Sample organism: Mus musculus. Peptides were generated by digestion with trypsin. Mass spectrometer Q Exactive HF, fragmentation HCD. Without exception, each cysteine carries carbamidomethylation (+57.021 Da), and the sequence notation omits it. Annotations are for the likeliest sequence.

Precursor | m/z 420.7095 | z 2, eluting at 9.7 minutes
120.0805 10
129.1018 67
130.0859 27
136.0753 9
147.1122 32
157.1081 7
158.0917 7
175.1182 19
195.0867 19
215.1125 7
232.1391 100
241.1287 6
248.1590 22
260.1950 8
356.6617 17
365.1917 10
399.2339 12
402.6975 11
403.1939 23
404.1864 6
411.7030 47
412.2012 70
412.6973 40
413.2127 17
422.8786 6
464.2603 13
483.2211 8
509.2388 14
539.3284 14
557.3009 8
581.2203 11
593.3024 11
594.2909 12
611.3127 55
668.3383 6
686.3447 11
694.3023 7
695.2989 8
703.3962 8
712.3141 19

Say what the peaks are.
147.11: y1, 248.16: y2, 712.31: y6, 356.66: y6^2+, 694.30: b6, 129.10: y1-18, 130.09: y1-17, 411.70: precursor-18^2+

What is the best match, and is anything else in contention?
KTM(ox)SETK [fairly high]

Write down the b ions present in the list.
b6.

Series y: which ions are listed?
y1, y2 and y6.

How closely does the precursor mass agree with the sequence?
The deviation from the calculated m/z of 420.7102 is -1.7 ppm.

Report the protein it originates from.
Coiled-coil domain containing 168 (Ccdc168, A0A571BEV2), residues 1517 to 1523.